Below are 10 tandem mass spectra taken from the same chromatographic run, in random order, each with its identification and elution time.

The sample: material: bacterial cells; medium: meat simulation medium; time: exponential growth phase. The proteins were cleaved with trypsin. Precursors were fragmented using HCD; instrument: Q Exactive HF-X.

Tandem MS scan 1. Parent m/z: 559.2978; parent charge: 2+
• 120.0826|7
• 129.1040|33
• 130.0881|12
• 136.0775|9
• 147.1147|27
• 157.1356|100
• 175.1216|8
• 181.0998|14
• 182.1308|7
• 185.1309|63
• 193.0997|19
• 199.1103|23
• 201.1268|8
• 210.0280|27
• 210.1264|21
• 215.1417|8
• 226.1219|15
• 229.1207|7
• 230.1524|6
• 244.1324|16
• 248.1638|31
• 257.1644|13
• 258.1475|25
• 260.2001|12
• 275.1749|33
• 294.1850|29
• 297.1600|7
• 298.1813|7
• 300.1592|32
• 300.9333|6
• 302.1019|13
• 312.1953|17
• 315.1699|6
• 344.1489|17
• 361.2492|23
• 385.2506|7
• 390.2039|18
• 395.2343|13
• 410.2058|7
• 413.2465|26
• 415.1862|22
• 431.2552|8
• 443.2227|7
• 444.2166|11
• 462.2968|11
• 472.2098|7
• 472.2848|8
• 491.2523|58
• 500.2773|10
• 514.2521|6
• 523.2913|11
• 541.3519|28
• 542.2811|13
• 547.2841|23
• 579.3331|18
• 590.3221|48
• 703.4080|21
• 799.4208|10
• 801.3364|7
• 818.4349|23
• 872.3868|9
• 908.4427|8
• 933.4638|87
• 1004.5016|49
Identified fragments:
| m/z | ion |
|---|---|
| 147.1147 | y1 |
| 275.1749 | y2 |
| 390.2039 | y3 |
| 491.2523 | y4 |
| 590.3221 | y5 |
| 703.4080 | y6 |
| 818.4349 | y7 |
| 933.4638 | y8 |
| 1004.5016 | y9 |
| 185.1309 | b2 |
| 300.1592 | b3 |
| 415.1862 | b4 |
| 129.1040 | y1-H2O |
| 130.0881 | y1-NH3 |
| 257.1644 | y2-H2O |
| 258.1475 | y2-NH3 |
| 157.1356 | a2 |
| 201.1268 | internal VT |
| 229.1207 | internal DL |
| 302.1019 | internal ADD |
| 344.1489 | internal DDL |
| 443.2227 | internal DDLV |
| 444.2166 | internal VTDQ |
ID: LADDLVTDQK
Probability correct: 0.99
tR = 36.9 min

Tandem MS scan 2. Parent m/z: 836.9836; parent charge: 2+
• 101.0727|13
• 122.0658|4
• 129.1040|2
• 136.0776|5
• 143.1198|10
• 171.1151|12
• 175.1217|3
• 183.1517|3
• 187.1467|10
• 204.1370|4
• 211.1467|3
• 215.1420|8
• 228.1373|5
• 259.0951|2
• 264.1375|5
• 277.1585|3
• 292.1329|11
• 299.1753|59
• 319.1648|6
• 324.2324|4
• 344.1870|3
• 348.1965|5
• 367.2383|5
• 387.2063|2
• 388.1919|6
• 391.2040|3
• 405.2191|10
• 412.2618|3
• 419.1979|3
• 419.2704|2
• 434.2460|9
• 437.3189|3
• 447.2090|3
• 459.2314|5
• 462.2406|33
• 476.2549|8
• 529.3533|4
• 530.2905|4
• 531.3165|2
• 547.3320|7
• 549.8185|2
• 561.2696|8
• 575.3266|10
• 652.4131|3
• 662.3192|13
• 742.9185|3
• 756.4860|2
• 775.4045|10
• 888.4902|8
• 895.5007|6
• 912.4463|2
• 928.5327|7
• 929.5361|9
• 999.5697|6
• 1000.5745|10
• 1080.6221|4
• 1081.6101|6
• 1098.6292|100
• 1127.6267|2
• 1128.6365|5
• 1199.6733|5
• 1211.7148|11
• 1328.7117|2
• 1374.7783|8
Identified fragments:
| m/z | ion |
|---|---|
| 204.1370 | y2 |
| 319.1648 | y3 |
| 561.2696 | y6 |
| 662.3192 | y7 |
| 775.4045 | y8 |
| 888.4902 | y9 |
| 1098.6292 | y11 |
| 549.8185 | y11(2+) |
| 1211.7148 | y12 |
| 1374.7783 | y13 |
| 171.1151 | b2 |
| 299.1753 | b3 |
| 462.2406 | b4 |
| 575.3266 | b5 |
| 129.1040 | y1-H2O |
| 1080.6221 | y11-H2O |
| 1081.6101 | y11-NH3 |
| 742.9185 | y14-H2O(2+) |
| 143.1198 | a2 |
| 434.2460 | a4 |
| 547.3320 | a5 |
| 183.1517 | internal LP-CO |
| 211.1467 | internal LP |
| 228.1373 | internal VQ |
| 264.1375 | internal QY-CO |
| 277.1585 | internal YL |
| 292.1329 | internal QY |
| 324.2324 | internal LPI |
| 391.2040 | internal VQY |
| 405.2191 | internal QYL |
| 437.3189 | internal LPIL |
| 652.4131 | internal PILLTN |
| 101.0727 | immonium Q |
| 136.0776 | immonium Y |
ID: AVQYLPILLTNGADGK
Probability correct: 0.90
Likely co-fragmented peptide: TLEEAQAGDNIGALLR (2+, m/z 835.95): y1 175.1217, b2 215.1420, b3 344.1870, y5 529.3533, y7 756.4860, y9 928.5327, y10 999.5697, y11 1127.6267
tR = 58.0 min

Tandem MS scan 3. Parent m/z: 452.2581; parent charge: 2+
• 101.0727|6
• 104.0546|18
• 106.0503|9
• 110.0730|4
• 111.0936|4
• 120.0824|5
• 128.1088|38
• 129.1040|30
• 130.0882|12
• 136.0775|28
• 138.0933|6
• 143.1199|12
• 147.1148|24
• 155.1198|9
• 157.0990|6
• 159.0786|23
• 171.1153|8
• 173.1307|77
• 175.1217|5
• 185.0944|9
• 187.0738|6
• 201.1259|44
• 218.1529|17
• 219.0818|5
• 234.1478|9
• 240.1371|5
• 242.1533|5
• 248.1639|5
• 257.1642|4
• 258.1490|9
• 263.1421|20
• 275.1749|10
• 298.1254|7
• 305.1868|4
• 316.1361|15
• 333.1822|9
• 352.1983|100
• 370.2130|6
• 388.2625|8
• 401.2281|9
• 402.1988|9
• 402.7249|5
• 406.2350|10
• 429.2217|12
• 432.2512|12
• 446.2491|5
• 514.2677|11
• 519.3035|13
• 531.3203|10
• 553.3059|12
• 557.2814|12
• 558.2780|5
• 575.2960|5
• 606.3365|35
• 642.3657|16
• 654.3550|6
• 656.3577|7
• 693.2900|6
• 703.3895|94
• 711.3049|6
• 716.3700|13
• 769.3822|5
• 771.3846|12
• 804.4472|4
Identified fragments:
| m/z | ion |
|---|---|
| 147.1148 | y1 |
| 275.1749 | y2 |
| 388.2625 | y3 |
| 519.3035 | y4 |
| 606.3365 | y5 |
| 703.3895 | y6 |
| 352.1983 | y6(2+) |
| 402.7249 | y7(2+) |
| 201.1259 | b2 |
| 129.1040 | y1-H2O |
| 130.0882 | y1-NH3 |
| 257.1642 | y2-H2O |
| 258.1490 | y2-NH3 |
| 173.1307 | a2 |
| 157.0990 | internal PS-CO |
| 185.0944 | internal PS |
| 219.0818 | internal SM |
| 242.1533 | internal LQ |
| 298.1254 | internal PSM-H2O |
| 316.1361 | internal PSM |
| 429.2217 | internal PSML |
| 557.2814 | internal PSMLQ |
| 101.0727 | immonium Q |
| 104.0546 | immonium M |
ID: VTPSMLQK
Probability correct: 0.99
Likely co-fragmented peptide: VEHEESLVVDAK (3+, m/z 452.24): y2 218.1529, y3 333.1822, y4 432.2512, y5 531.3203, b6 711.3049
tR = 33.6 min

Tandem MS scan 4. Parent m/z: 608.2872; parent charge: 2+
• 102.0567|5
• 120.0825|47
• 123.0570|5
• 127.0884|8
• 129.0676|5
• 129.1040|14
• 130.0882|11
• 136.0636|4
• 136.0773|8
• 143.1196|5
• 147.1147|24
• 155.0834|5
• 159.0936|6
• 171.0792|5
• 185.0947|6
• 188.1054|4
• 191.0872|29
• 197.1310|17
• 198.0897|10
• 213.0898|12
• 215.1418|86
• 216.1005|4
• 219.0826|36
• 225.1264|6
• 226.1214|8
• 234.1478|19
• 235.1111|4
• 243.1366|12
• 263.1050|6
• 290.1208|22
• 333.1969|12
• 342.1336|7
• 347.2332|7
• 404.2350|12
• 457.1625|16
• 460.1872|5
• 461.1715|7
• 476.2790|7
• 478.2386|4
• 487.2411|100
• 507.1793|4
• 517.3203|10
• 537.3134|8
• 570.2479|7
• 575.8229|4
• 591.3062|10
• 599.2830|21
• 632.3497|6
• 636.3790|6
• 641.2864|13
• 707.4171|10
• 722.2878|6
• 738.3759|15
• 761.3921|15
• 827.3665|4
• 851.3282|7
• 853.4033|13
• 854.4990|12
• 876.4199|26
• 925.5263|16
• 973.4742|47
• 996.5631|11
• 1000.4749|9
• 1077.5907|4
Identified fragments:
| m/z | ion |
|---|---|
| 147.1147 | y1 |
| 234.1478 | y2 |
| 347.2332 | y3 |
| 476.2790 | y4 |
| 591.3062 | y5 |
| 738.3759 | y6 |
| 853.4033 | y7 |
| 1000.4749 | y8 |
| 216.1005 | b2 |
| 129.1040 | y1-H2O |
| 130.0882 | y1-NH3 |
| 198.0897 | b2-H2O |
| 460.1872 | b4-H2O |
| 461.1715 | b4-NH3 |
| 722.2878 | b6-H2O |
| 851.3282 | b7-H2O |
| 188.1054 | a2 |
| 599.2830 | precursor-H2O(2+) |
| 507.1793 | internal DFDE |
| 102.0567 | immonium E |
| 120.0825 | immonium F |
ID: QSFDFDEISK
Probability correct: 0.99
Likely co-fragmented peptide: EIPDEDIAWK (2+, m/z 608.31): b2 243.1366, y2 333.1969, y3 404.2350, y4 517.3203, y5 632.3497, y6 761.3921, y7 876.4199, y8 973.4742
tR = 47.0 min

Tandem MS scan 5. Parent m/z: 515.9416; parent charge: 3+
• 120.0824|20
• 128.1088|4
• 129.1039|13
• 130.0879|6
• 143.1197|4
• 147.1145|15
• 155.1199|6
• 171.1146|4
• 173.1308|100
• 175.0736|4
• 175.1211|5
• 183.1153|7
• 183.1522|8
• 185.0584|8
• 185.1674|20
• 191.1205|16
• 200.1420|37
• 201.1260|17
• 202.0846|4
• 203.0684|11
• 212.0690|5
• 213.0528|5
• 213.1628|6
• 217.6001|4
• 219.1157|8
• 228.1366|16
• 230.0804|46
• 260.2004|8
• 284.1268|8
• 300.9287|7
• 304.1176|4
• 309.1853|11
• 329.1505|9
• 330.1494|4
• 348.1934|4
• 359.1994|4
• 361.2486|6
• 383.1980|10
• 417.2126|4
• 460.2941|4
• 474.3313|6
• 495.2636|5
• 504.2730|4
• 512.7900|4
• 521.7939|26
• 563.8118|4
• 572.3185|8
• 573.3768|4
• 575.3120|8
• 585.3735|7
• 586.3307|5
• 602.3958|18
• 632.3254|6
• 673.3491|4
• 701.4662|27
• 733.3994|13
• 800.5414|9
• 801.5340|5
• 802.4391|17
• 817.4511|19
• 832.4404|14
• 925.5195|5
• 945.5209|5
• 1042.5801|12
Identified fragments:
| m/z | ion |
|---|---|
| 147.1145 | y1 |
| 348.1934 | y3 |
| 495.2636 | y4 |
| 632.3254 | y5 |
| 832.4404 | y7 |
| 945.5209 | y8 |
| 1042.5801 | y9 |
| 521.7939 | y9(2+) |
| 572.3185 | y10(2+) |
| 673.3491 | y12(2+) |
| 201.1260 | b2 |
| 129.1039 | y1-H2O |
| 130.0879 | y1-NH3 |
| 512.7900 | y9-H2O(2+) |
| 183.1153 | b2-H2O |
| 173.1308 | a2 |
| 304.1176 | internal SDT |
| 120.0824 | immonium F |
ID: SISDTPLSLHFSNK
Probability correct: 0.99
tR = 47.4 min

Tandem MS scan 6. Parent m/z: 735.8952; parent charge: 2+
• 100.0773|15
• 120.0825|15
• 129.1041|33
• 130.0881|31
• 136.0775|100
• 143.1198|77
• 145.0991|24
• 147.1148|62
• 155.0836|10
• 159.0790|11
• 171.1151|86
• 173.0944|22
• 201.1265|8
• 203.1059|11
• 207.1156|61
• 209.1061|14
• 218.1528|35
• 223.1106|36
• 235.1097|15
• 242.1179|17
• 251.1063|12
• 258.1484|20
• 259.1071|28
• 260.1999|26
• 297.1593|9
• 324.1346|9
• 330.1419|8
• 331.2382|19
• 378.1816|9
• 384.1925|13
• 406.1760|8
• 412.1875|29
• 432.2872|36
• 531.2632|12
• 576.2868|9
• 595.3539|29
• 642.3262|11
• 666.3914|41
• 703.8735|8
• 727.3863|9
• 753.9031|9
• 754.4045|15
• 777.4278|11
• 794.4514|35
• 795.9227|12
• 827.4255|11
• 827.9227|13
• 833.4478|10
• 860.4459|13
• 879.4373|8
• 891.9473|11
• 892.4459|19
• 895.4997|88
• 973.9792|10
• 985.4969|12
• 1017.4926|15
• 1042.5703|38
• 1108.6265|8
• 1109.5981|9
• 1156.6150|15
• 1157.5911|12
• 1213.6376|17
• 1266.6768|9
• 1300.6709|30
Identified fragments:
| m/z | ion |
|---|---|
| 147.1148 | y1 |
| 260.1999 | y2 |
| 331.2382 | y3 |
| 432.2872 | y4 |
| 595.3539 | y5 |
| 666.3914 | y6 |
| 794.4514 | y7 |
| 895.4997 | y8 |
| 1042.5703 | y9 |
| 1156.6150 | y10 |
| 1213.6376 | y11 |
| 1300.6709 | y12 |
| 171.1151 | b2 |
| 258.1484 | b3 |
| 576.2868 | b6 |
| 129.1041 | y1-H2O |
| 130.0881 | y1-NH3 |
| 777.4278 | y7-NH3 |
| 642.3262 | y12-NH3(2+) |
| 297.1593 | b4-H2O |
| 412.1875 | b5-NH3 |
| 143.1198 | a2 |
| 727.3863 | precursor-NH3(2+) |
| 145.0991 | internal TA-CO |
| 155.0836 | internal TA-H2O |
| 159.0790 | internal AS |
| 173.0944 | internal TA |
| 207.1156 | internal AY-CO |
| 235.1097 | internal AY |
| 259.1071 | internal SGN |
| 406.1760 | internal SGNF |
| 120.0825 | immonium F |
| 136.0775 | immonium Y |
ID: VASGNFTQAYTAIK
Probability correct: 0.99
tR = 44.3 min

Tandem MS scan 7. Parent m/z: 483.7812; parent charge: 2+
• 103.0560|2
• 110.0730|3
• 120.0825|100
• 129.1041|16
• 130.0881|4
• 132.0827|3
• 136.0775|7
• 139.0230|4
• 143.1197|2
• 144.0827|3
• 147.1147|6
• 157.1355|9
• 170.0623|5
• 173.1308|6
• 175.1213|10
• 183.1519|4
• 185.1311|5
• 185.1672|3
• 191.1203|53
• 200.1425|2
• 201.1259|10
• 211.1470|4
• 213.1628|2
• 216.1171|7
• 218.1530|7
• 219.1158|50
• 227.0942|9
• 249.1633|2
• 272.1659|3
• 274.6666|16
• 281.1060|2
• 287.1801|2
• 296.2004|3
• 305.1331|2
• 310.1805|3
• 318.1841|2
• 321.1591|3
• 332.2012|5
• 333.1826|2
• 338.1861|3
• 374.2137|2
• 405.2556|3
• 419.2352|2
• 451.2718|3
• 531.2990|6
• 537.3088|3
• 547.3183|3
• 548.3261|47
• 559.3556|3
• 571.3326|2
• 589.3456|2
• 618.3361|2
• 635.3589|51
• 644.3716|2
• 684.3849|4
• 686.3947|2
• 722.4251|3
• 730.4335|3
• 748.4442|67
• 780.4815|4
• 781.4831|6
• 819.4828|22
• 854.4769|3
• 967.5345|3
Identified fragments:
| m/z | ion |
|---|---|
| 175.1213 | y1 |
| 338.1861 | y2 |
| 451.2718 | y3 |
| 548.3261 | y4 |
| 274.6666 | y4(2+) |
| 635.3589 | y5 |
| 318.1841 | y5(2+) |
| 748.4442 | y6 |
| 819.4828 | y7 |
| 219.1158 | b2 |
| 332.2012 | b3 |
| 419.2352 | b4 |
| 321.1591 | y2-NH3 |
| 531.2990 | y4-NH3 |
| 618.3361 | y5-NH3 |
| 730.4335 | y6-H2O |
| 191.1203 | a2 |
| 157.1355 | internal AL-CO |
| 173.1308 | internal LS-CO |
| 183.1519 | internal PL-CO |
| 185.1311 | internal AL |
| 201.1259 | internal LS |
| 211.1470 | internal PL |
| 272.1659 | internal ALS |
| 374.2137 | internal PLY |
| 120.0825 | immonium F |
| 136.0775 | immonium Y |
ID: FALSPLYR
Probability correct: 0.99
tR = 50.7 min

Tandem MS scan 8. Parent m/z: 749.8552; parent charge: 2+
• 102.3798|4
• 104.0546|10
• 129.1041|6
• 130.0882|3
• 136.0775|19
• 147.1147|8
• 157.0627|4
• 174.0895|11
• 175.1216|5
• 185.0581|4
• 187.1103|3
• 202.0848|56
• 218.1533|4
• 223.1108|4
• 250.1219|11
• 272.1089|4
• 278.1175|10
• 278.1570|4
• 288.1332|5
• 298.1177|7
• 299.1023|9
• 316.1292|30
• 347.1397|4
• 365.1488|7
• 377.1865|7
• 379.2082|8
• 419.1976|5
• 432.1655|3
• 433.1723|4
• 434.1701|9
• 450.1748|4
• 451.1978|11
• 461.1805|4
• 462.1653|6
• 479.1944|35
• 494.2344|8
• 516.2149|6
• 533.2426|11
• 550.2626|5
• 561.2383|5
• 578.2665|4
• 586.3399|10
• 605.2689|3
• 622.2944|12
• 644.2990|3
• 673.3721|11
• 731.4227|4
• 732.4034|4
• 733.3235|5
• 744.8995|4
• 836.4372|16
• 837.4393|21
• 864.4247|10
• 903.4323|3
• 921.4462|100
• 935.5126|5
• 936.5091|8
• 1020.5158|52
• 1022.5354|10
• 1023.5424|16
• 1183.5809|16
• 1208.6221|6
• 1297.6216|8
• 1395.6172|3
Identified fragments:
| m/z | ion |
|---|---|
| 147.1147 | y1 |
| 278.1570 | y2 |
| 379.2082 | y3 |
| 494.2344 | y4 |
| 622.2944 | y5 |
| 864.4247 | y7 |
| 921.4462 | y8 |
| 1020.5158 | y9 |
| 1183.5809 | y10 |
| 1297.6216 | y11 |
| 202.0848 | b2 |
| 316.1292 | b3 |
| 479.1944 | b4 |
| 578.2665 | b5 |
| 129.1041 | y1-H2O |
| 130.0882 | y1-NH3 |
| 605.2689 | y5-NH3 |
| 733.3235 | y6-H2O |
| 903.4323 | y8-H2O |
| 185.0581 | b2-NH3 |
| 298.1177 | b3-H2O |
| 299.1023 | b3-NH3 |
| 461.1805 | b4-H2O |
| 462.1653 | b4-NH3 |
| 561.2383 | b5-NH3 |
| 174.0895 | a2 |
| 288.1332 | a3 |
| 451.1978 | a4 |
| 250.1219 | internal NY-CO |
| 278.1175 | internal NY |
| 347.1397 | internal SNY-H2O |
| 365.1488 | internal SNY |
| 377.1865 | internal NYV |
| 104.0546 | immonium M |
| 136.0775 | immonium Y |
ID: NSNYVGIEQDTMK
Probability correct: 0.99
Likely co-fragmented peptide: ASMGQSVYSPSLNR (2+, m/z 748.88): y1 175.1216, y5 586.3399, y6 673.3721, y7 836.4372, y8 935.5126, y9 1022.5354
tR = 39.7 min

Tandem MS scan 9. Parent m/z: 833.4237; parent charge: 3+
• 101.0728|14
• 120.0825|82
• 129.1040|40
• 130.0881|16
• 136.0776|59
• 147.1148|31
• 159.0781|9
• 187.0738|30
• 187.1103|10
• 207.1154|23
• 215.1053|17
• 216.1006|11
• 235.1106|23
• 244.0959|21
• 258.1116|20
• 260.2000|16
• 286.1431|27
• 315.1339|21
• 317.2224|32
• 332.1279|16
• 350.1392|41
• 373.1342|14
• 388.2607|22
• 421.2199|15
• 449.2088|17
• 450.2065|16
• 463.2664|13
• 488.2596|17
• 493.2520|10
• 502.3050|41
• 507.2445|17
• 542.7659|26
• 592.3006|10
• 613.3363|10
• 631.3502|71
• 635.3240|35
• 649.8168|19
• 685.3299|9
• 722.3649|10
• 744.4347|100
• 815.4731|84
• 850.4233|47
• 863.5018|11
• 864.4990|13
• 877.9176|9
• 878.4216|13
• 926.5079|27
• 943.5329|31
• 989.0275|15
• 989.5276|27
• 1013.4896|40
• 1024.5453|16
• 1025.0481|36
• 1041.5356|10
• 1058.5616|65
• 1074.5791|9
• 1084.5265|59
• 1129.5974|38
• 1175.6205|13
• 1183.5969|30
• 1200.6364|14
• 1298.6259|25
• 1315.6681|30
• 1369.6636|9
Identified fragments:
| m/z | ion |
|---|---|
| 147.1148 | y1 |
| 260.2000 | y2 |
| 317.2224 | y3 |
| 388.2607 | y4 |
| 502.3050 | y5 |
| 631.3502 | y6 |
| 744.4347 | y7 |
| 815.4731 | y8 |
| 943.5329 | y9 |
| 1058.5616 | y10 |
| 1129.5974 | y11 |
| 1200.6364 | y12 |
| 1315.6681 | y13 |
| 488.2596 | b4 |
| 635.3240 | b5 |
| 722.3649 | b6 |
| 850.4233 | b7 |
| 1013.4896 | b8 |
| 507.2445 | b8(2+) |
| 1084.5265 | b9 |
| 542.7659 | b9(2+) |
| 1183.5969 | b10 |
| 592.3006 | b10(2+) |
| 1298.6259 | b11 |
| 649.8168 | b11(2+) |
| 1369.6636 | b12 |
| 685.3299 | b12(2+) |
| 877.9176 | b16(2+) |
| 129.1040 | y1-H2O |
| 130.0881 | y1-NH3 |
| 613.3363 | y6-H2O |
| 926.5079 | y9-NH3 |
| 463.2664 | y9-H2O(2+) |
| 1041.5356 | y10-NH3 |
| 159.0781 | internal DA-CO |
| 187.0738 | internal DA |
| 187.1103 | internal VD-CO |
| 207.1154 | internal FS-CO |
| 215.1053 | internal VD |
| 216.1006 | internal SQ |
| 235.1106 | internal FS |
| 244.0959 | internal DQ |
| 258.1116 | internal DAA |
| 286.1431 | internal AVD |
| 315.1339 | internal ADQ |
| 449.2088 | internal YAVD |
| 450.2065 | internal SQYA |
| 101.0728 | immonium Q |
| 120.0825 | immonium F |
| 136.0776 | immonium Y |
| 878.4216 | b16(2+) M+1 |
ID: KMDLFSQYAVDAADQALENAGLK
Probability correct: 0.99
tR = 63.4 min

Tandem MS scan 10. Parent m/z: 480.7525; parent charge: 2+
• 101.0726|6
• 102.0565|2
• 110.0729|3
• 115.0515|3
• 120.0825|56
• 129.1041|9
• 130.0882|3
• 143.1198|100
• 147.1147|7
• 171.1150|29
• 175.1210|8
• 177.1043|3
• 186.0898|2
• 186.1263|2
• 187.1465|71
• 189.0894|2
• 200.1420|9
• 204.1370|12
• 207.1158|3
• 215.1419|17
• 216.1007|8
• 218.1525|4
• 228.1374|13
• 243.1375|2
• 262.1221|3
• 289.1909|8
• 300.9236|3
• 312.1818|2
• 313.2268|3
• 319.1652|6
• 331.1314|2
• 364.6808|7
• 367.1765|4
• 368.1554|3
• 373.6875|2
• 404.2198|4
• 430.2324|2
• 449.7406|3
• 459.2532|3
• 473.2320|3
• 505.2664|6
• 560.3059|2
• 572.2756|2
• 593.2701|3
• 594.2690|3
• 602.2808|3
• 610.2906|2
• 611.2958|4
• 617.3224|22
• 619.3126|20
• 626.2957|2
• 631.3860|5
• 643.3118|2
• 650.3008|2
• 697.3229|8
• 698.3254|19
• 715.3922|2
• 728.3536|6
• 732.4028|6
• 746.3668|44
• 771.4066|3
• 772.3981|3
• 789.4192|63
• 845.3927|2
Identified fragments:
| m/z | ion |
|---|---|
| 175.1210 | y1 |
| 312.1818 | y2 |
| 459.2532 | y3 |
| 560.3059 | y4 |
| 617.3224 | y5 |
| 746.3668 | y6 |
| 373.6875 | y6(2+) |
| 430.2324 | y7(2+) |
| 215.1419 | b2 |
| 728.3536 | y6-H2O |
| 364.6808 | y6-H2O(2+) |
| 187.1465 | a2 |
| 102.0565 | immonium E |
| 110.0729 | immonium H |
| 120.0825 | immonium F |
ID: TLEGTFHR
Probability correct: 0.90
Likely co-fragmented peptide: GGFSQYDGK (2+, m/z 479.72): b2 115.0515, y1 147.1147, y2 204.1370, b3 262.1221, y3 319.1652, y5 610.2906, y6 697.3229
tR = 30.5 min